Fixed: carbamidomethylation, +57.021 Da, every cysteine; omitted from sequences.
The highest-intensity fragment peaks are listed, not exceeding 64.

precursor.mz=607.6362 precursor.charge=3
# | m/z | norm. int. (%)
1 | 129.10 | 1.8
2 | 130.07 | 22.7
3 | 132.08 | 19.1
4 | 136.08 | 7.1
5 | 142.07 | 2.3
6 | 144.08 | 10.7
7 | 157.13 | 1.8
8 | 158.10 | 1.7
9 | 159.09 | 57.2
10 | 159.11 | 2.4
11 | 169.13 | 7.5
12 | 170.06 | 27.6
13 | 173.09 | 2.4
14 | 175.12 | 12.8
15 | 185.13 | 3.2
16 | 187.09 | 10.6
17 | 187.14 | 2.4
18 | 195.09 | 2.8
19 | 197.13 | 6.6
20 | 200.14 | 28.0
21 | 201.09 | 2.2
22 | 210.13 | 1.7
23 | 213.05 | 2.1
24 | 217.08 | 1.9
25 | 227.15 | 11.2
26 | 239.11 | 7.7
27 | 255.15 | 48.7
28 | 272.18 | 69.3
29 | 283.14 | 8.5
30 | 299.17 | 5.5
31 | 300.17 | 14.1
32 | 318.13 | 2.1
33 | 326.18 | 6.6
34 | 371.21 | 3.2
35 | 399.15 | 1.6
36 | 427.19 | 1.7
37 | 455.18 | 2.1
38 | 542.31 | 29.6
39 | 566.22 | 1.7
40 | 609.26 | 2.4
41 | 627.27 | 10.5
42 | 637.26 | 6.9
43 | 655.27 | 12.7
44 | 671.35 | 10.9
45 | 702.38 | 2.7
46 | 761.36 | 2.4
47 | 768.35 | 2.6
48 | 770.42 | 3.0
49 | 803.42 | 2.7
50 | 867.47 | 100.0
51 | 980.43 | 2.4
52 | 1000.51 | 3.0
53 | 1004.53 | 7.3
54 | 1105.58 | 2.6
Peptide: WLAESETHPVEPAAQR (prob. 99%)
PTMs: none
Formula: C80H121N23O26
Theoretical neutral mass: 1819.8853 Da
Precursor error: +0.8 ppm
Matched intensity: 56%
Cleavages seen: 9 of 15
Neutral mass: 1819.887 Da
Peaks accounted for:
| m/z | ion |
|---|---|
| 867.47 | y8 |
| 272.18 | a2 |
| 159.09 | Imm-W |
| 542.31 | y5 |
| 300.17 | b2 |
| 175.12 | y1 |
| 671.35 | y6 |
| 239.11 | int(TH) |
| 169.13 | int(PV-CO) |
| 1004.53 | y9 |
| 197.13 | int(PV) |
| 185.13 | int(LA) |
| 371.21 | b3 |
| 770.42 | y7 |
| 1105.58 | y10 |
| 173.09 | int(AE-CO) |
| 761.36 | y14²⁺ |
| 201.09 | int(AE) |
| 318.13 | int(SET) |
| 217.08 | int(ES) |
| 157.13 | int(LA-CO) |

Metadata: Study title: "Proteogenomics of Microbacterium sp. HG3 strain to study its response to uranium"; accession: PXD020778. The sample was taken from Microbacterium sp. Sample details: strain: HG3. Enzyme: trypsin. The instrument used was Q Exactive HF.